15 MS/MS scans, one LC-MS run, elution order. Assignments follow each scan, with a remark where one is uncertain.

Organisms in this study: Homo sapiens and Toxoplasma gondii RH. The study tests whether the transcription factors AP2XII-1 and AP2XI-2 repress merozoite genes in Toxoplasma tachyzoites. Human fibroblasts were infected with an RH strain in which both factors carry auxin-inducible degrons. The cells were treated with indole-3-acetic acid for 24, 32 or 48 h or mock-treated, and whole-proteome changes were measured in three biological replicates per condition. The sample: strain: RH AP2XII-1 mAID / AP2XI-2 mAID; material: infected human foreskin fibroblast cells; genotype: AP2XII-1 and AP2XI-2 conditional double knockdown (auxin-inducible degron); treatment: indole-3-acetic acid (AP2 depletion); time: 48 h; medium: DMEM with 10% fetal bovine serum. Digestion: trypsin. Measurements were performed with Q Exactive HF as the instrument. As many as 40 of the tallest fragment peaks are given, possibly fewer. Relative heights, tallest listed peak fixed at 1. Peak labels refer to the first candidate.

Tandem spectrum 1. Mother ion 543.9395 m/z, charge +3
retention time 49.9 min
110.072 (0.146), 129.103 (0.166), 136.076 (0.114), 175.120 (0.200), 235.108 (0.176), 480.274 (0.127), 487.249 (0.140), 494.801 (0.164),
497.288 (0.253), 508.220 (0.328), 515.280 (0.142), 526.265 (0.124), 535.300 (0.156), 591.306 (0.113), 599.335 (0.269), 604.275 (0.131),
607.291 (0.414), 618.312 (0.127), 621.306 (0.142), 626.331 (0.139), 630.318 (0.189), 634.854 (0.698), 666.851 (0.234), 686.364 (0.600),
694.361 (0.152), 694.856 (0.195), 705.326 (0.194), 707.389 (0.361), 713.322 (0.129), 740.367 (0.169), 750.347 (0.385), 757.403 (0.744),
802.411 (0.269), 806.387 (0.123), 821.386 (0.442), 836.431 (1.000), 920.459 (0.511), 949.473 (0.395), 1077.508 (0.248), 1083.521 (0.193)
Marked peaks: {"175.120": "y1 +R", "515.280": "b5", "750.347": "y13-17^2+", "110.072": "imm H"}
Interpretation: ISSLNGFQHMWGPR
Probability correct: 60%
Competing matches: anything else, probability 40%

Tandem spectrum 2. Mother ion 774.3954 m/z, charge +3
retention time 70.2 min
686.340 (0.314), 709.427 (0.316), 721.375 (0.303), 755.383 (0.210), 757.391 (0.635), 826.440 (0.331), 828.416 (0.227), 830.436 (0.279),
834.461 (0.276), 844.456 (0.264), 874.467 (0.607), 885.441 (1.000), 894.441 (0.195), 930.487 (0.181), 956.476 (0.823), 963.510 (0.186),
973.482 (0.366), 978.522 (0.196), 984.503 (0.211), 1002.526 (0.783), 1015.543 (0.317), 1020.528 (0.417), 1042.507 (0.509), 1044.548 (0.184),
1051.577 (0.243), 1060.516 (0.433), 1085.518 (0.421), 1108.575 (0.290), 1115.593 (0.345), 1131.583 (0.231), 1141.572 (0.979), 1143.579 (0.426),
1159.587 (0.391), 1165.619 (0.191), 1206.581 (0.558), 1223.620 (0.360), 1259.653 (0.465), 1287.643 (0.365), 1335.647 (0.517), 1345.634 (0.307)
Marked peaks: {"686.340": "y5", "757.391": "y6 +A", "828.416": "y7 +A", "885.441": "y8 +G", "956.476": "y9 +A", "1085.518": "y10 +E", "1051.577": "b10", "1165.619": "b12 +GG", "834.461": "b8-17", "963.510": "b9-17"}
Interpretation: KPLSPLSQEAGGAEAGAATLC[+57.0215]HR
Probability correct: 90%
Competing matches: none
Error: +2.1 ppm
Matched intensity: 28%
Order taken from the database: K1-A10, T19-R23
Another precursor seems to contribute: LVELAHYM[+15.9949]SVQDGA, 2+, precursor 774.87. Ions: b8 973.482, b9 1060.516, b10 1159.587, b11 1287.643

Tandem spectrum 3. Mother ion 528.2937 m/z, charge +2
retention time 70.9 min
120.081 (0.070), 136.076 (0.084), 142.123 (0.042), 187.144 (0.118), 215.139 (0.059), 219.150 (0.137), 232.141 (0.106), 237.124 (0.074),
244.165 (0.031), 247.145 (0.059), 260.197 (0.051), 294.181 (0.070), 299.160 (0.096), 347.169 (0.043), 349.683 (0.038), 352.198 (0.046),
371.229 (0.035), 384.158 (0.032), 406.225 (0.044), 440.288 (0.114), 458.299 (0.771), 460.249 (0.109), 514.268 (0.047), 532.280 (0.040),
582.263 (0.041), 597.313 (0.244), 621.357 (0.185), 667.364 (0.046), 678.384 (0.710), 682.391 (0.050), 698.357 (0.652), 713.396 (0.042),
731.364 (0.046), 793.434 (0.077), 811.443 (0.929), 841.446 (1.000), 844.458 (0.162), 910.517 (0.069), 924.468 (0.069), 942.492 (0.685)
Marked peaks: {"244.165": "y2 +PK", "678.384": "y6", "841.446": "y7 +Y", "215.139": "b2 +TI", "187.144": "a2", "120.081": "imm F", "136.076": "imm Y"}
Interpretation: TIYTFSVPK
Probability correct: 85%
Competing matches: anything else, probability 15%
Error: +2.8 ppm
Matched intensity: 28%
Order taken from the database: T1-I2, T4-V7, P8-K9

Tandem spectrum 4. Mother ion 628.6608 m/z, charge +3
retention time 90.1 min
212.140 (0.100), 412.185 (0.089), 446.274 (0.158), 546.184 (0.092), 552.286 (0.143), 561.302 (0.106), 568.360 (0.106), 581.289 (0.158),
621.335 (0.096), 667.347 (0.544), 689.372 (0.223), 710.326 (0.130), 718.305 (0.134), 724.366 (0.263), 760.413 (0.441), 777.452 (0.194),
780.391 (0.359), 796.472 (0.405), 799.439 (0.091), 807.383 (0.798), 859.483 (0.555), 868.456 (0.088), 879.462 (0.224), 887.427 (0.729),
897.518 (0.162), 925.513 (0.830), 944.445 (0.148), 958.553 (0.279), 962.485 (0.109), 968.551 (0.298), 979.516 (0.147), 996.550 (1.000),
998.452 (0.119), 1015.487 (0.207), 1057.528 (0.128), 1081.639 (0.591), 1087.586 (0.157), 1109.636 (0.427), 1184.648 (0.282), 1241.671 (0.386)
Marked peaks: {"689.372": "y5", "760.413": "y6 +A", "859.483": "y7 +V", "958.553": "y8 +V", "1087.586": "y9 +E", "1184.648": "y10 +P", "1241.671": "y11 +G", "621.335": "y11^2+", "412.185": "b5-18"}
Interpretation: EATGAAAAGPEVVAHITYR
Probability correct: 90%
Competing matches: none
Error: +3.6 ppm
Matched intensity: 22%
Order taken from the database: E1-A8, H15-R19

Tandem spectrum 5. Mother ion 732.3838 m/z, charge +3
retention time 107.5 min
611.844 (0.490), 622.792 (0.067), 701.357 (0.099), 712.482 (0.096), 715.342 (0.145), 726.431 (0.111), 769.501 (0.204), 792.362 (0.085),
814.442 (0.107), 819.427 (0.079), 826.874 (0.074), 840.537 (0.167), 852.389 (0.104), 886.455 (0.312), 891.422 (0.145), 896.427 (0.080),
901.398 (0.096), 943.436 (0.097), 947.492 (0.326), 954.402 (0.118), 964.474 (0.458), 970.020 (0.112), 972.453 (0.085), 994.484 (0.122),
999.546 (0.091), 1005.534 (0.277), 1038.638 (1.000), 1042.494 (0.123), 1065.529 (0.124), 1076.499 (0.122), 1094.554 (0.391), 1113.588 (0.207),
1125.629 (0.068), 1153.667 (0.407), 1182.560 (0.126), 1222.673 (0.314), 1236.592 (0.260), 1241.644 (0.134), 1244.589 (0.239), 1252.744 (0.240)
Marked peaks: {"712.482": "y6", "769.501": "y7 +G", "840.537": "y8 +A", "1038.638": "y10 +PT", "1153.667": "y11 +D", "1252.744": "y12 +V", "970.020": "y19^2+", "1005.534": "y20^2+ +A", "943.436": "b10", "1042.494": "b11 +V"}
Interpretation: NAAGEADGEKVDPTAGPLLLTR
Probability correct: 90%
Competing matches: none
Error: +3.0 ppm
Matched intensity: 34%
Order taken from the database: N1-A2, G4-K10, P13-T14, P17-R22

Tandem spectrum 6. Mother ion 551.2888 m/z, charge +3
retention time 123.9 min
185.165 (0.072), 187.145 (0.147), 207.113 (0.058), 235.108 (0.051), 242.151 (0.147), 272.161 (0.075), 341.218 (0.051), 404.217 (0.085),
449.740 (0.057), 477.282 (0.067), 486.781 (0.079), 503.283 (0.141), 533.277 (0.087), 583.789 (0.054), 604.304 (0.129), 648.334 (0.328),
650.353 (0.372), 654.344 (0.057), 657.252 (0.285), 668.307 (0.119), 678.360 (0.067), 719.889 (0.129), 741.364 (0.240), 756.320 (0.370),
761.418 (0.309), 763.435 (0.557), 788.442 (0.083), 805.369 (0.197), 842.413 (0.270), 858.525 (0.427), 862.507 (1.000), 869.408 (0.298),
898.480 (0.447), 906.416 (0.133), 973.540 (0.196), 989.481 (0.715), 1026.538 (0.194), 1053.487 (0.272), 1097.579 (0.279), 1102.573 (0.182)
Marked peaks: {"668.307": "y6", "805.369": "y7 +H", "906.416": "y8 +T", "1053.487": "y9 +F", "583.789": "y10^2+ +I", "741.364": "y7-64", "842.413": "y8-64", "989.481": "y9-64", "1102.573": "y10-64", "187.145": "a2"}
Interpretation: TLSALIFTHAM[+15.9949]TSSR
Probability correct: 90%
Competing matches: none
Error: +2.8 ppm
Matched intensity: 26%
Order taken from the database: T1-L5, A10-R15
Another precursor seems to contribute: LVLEVAQHLGESTVR, 3+, precursor 550.98. Ions: y6 648.334, y7 761.418, y8 898.480, y9 1026.538, y10 1097.579

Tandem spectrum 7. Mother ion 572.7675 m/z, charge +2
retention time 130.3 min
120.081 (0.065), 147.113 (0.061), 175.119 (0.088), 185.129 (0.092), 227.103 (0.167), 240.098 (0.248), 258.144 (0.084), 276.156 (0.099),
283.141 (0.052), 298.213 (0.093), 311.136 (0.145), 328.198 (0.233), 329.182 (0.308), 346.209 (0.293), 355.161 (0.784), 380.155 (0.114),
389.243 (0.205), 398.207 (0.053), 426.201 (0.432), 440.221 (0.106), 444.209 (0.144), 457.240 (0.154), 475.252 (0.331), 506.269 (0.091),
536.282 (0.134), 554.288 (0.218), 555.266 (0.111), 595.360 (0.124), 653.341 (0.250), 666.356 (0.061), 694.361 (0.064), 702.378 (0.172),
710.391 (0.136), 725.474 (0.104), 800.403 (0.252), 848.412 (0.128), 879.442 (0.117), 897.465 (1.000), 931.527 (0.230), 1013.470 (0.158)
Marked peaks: {"175.119": "y1 +R", "506.269": "y4 +FPS", "653.341": "y5 +F", "800.403": "y6 +F", "897.465": "y7 +P", "879.442": "y7-18", "120.081": "imm F"}
Interpretation: SC[+57.0215]PFFFPSR
Probability correct: 99%
Competing matches: none
Error: +2.9 ppm
Matched intensity: 24%
Order taken from the database: S1-C2, F6-S8

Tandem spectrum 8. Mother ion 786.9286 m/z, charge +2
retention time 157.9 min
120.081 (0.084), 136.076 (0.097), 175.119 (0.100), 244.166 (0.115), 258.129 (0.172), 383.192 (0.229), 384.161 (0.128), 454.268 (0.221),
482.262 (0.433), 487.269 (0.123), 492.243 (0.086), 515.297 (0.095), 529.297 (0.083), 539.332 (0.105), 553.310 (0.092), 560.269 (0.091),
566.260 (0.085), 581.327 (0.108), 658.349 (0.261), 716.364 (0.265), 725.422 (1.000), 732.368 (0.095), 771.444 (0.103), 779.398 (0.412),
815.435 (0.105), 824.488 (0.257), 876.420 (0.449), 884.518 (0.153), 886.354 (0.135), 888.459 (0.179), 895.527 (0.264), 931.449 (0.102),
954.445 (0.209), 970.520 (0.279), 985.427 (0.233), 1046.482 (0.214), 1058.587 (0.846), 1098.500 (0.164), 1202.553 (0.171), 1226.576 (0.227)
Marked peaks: {"244.166": "y2 +PK", "529.297": "y5 +EGV", "725.422": "y7 +PV", "824.488": "y8 +V", "895.527": "y9 +A", "1058.587": "y10 +Y", "384.161": "b4-18", "383.192": "internal PVEG", "482.262": "internal PVEGV", "136.076": "imm Y"}
Interpretation: AWSGIYAVPVEGVPK
Probability correct: 90%
Competing matches: none
Error: +5.0 ppm
Matched intensity: 40%
Order taken from the database: A1-I5, P9-V10, E11-V13, P14-K15

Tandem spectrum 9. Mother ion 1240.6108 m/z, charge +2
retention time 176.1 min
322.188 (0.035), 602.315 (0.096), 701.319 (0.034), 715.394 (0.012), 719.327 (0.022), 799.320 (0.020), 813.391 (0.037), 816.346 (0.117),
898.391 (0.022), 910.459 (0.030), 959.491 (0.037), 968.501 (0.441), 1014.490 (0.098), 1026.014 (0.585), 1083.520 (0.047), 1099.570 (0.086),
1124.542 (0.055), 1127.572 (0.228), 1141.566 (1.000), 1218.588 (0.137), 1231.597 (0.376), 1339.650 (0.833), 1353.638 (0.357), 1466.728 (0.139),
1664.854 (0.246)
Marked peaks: {"322.188": "y2 +FR", "813.391": "y7", "1141.566": "y11", "1353.638": "y13 +PD", "1466.728": "y14 +L", "1664.854": "y16 +VV", "968.501": "y18^2+ +RD", "1026.014": "y19^2+ +D", "1083.520": "y20^2+ +D", "701.319": "b6", "816.346": "b7 +D", "1014.490": "b9 +VV", "1127.572": "b10 +L", "1339.650": "b12 +PD", "1124.542": "y11-17", "959.491": "y18-18^2+", "799.320": "b7-17", "898.391": "b8-17", "1099.570": "a10", "1231.597": "p-18^2+"}
Interpretation: VSQDDRDVVLPDGTAVASGFEFR
Probability correct: 90%
Competing matches: none
Error: +3.7 ppm
Matched intensity: 94%
Order taken from the database: V1-Q3, P11-D12, G13-V16, A17-E21, F22-R23

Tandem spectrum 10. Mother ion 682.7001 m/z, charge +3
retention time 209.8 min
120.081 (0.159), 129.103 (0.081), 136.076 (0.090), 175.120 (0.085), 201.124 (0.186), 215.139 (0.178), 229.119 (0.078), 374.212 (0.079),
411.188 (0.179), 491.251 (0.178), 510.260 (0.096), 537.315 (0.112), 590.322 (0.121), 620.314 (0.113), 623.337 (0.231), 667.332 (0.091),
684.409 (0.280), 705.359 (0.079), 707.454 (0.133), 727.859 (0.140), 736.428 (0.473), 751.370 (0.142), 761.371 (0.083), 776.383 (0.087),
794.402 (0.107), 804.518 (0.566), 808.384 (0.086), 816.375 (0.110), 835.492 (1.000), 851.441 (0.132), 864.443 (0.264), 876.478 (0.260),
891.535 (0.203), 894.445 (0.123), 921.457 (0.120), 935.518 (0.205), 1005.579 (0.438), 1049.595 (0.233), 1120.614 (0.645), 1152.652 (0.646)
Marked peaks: {"707.454": "y6", "804.518": "y7 +P", "891.535": "y8 +S", "1005.579": "y9 +N", "1152.652": "y10 +F", "229.119": "b2 +DL", "894.445": "b8", "129.103": "y1-18", "201.124": "a2", "120.081": "imm F", "136.076": "imm Y"}
Interpretation: DLFYAANVFNSPPPLRPK
Probability correct: 90%
Competing matches: none
Error: +2.5 ppm
Matched intensity: 31%
Order taken from the database: D1-L2, F3-V8, P13-K18

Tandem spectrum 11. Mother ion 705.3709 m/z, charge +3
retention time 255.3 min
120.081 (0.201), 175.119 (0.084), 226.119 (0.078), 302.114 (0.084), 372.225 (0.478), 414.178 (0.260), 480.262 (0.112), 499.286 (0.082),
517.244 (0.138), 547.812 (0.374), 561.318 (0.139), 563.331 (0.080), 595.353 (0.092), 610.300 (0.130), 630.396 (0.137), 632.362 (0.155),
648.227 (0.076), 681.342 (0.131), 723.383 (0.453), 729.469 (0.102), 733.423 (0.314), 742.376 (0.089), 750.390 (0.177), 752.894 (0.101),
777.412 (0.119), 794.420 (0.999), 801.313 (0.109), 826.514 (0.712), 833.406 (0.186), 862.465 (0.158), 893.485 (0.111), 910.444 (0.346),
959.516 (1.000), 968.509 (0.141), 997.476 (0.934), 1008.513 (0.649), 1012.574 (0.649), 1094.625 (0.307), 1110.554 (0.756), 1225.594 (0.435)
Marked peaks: {"372.225": "y3 +PQK", "733.423": "y6 +TFL", "862.465": "y7 +E", "959.516": "y8 +P", "480.262": "y8^2+", "752.894": "y13^2+", "414.178": "b3 +FHE", "610.300": "b5 +PV", "723.383": "b6 +L", "794.420": "b7 +A", "893.485": "b8 +V", "1008.513": "b9 +D", "226.119": "internal PQ", "120.081": "imm F"}
Interpretation: FHEPVLAVDFPETFLPQK
Probability correct: 99%
Competing matches: none
Error: +1.2 ppm
Matched intensity: 43%
Order taken from the database: F1-E3, P4-V5, T13-L15, P16-K18

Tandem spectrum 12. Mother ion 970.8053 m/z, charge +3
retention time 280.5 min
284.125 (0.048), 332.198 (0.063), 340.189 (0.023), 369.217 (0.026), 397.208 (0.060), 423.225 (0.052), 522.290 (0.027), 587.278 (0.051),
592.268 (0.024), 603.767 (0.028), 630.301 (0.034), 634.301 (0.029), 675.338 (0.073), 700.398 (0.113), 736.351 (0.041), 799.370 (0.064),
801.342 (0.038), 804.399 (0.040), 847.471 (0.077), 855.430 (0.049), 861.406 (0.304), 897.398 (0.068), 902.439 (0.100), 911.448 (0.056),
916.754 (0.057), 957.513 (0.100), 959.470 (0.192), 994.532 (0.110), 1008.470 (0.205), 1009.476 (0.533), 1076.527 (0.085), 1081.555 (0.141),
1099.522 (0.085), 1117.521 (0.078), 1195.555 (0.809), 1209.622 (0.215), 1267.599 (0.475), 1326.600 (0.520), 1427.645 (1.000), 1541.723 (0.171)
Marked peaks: {"700.398": "y6", "847.471": "y7 +F", "994.532": "y8 +F", "1081.555": "y9 +S", "1209.622": "y11 +GA", "587.278": "b5", "902.439": "b8 +PFA", "959.470": "b9 +G", "1267.599": "b25^2+", "804.399": "y15-18^2+", "634.301": "b13-18^2+"}
Interpretation: LRSDDPFAGPASAASEEGASFFPLLSDR
Probability correct: 90%
Competing matches: none
Error: +3.7 ppm
Matched intensity: 25%
Order taken from the database: L1-D5, P6-A8, P10-E17, G18-A19, P23-L25, S26-R28

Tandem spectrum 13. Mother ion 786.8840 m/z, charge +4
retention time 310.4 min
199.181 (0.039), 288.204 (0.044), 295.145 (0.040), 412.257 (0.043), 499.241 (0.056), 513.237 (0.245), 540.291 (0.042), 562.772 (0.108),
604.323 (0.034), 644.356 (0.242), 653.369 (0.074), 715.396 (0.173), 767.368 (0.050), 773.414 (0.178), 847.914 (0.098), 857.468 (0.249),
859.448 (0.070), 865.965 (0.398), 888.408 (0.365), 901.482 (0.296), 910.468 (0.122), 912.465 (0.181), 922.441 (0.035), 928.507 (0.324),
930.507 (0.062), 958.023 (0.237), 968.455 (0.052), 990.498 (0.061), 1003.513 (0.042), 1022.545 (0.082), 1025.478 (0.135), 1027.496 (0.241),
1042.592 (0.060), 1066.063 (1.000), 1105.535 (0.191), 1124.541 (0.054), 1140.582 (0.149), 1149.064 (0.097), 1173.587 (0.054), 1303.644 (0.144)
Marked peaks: {"288.204": "y2 +LR", "540.291": "y4 +HD", "653.369": "y5 +L", "912.465": "y7 +C[+57.0215]V", "1027.496": "y8 +D", "1140.582": "y9 +L", "1303.644": "y10 +Y", "888.408": "b8", "1025.478": "b9 +H", "513.237": "b9^2+", "1124.541": "b10 +V", "562.772": "b10^2+", "847.914": "b16^2+"}
Interpretation: TRVEESGEHVILGTGEM[+15.9949]YLDC[+57.0215]VLHDLR
Probability correct: 90%
Competing matches: none
Error: +1.7 ppm
Matched intensity: 30%
Order taken from the database: T1-E8, I11-E16, C21-V22, H24-D25, L26-R27

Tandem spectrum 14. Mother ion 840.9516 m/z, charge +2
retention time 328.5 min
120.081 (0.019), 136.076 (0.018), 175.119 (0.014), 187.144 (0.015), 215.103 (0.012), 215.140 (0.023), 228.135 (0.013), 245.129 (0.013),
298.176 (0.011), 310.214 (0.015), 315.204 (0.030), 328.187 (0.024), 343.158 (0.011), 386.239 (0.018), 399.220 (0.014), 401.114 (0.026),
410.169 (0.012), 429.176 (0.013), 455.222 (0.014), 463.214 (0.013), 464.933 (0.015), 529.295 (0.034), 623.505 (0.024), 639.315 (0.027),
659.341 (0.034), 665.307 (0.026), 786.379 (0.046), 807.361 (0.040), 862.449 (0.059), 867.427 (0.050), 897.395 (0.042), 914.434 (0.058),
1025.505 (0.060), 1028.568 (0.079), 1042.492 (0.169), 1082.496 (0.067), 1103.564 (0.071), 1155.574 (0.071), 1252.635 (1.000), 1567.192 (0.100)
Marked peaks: {"175.119": "y1 +R", "639.315": "y4 +MFW", "786.379": "y5 +F", "914.434": "y6 +Q", "1042.492": "y7 +Q", "1155.574": "y8 +L", "1252.635": "y9 +P", "215.140": "b2 +LT", "310.214": "b3-18", "187.144": "a2", "120.081": "imm F"}
Interpretation: LTITPLQQFMFWR
Probability correct: 99%
Competing matches: none
Error: +1.7 ppm
Matched intensity: 61%
Order taken from the database: L1-T2, I3-T4, M10-W12

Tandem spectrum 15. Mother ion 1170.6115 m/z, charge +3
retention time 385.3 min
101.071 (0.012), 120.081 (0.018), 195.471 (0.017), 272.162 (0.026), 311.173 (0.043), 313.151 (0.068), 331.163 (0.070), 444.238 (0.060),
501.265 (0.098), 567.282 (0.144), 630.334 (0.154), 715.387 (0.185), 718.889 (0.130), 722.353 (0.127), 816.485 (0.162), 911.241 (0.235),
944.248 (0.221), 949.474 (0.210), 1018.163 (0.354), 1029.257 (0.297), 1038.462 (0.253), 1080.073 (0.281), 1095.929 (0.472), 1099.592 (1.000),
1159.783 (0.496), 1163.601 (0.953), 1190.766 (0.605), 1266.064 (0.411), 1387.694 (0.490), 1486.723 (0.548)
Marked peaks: {"567.282": "y5", "1163.601": "y11", "1387.694": "y13 +SH", "331.163": "b3 +TTQ", "444.238": "b4 +L", "501.265": "b5 +G", "816.485": "y8-64", "313.151": "b3-18", "272.162": "internal GIT", "101.071": "imm Q", "120.081": "imm F"}
Interpretation: TTQLGITFASGYLAGVIC[+57.0215]AVVSHPADTLVSVM[+15.9949]SK
Probability correct: 60%
Competing matches: anything else, probability 40%